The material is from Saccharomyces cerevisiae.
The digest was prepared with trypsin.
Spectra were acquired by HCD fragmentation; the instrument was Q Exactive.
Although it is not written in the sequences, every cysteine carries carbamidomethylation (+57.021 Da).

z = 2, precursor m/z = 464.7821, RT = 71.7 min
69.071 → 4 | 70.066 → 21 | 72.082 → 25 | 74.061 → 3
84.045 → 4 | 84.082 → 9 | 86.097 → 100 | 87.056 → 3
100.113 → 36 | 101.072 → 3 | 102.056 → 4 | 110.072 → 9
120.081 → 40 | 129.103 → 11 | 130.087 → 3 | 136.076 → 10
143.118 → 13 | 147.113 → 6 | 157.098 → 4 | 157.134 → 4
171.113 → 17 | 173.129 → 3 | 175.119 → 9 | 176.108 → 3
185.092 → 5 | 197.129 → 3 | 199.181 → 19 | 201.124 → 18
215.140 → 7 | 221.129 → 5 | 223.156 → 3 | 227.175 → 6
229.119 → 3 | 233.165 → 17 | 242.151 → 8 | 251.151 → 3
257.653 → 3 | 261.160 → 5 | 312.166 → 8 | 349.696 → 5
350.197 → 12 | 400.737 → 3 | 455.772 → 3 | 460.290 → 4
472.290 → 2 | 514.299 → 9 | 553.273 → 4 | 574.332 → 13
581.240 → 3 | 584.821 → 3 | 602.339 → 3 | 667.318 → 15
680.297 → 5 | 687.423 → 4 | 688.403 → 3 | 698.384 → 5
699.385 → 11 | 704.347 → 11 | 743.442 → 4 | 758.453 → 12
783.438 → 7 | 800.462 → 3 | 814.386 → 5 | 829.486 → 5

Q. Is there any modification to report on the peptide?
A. No reportable modification.

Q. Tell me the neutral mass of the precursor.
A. It is 927.550 Da, since (m/z − 1.00728) × 2 gives that value.

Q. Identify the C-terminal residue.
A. Arginine, symbol R.

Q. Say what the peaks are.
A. 86.10 is immonium L/I, 72.08 is immonium V, 171.11 is b2+, 574.33 is y5+, 143.12 is a2+, 758.45 is y7+, 175.12 is y1+, 242.15 is b3+, 829.49 is y8+, 687.42 is y6+, 460.29 is y4+, 74.06 is immonium T, 87.06 is immonium N

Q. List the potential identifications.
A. VAAINLATR - high, 99%

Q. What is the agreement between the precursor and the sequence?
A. Theoretical m/z = 464.7824, thus error = -0.6 ppm.

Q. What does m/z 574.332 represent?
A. Identity of m/z 574.332: y5+ - the last 5 residues (NLATR), charge 1+.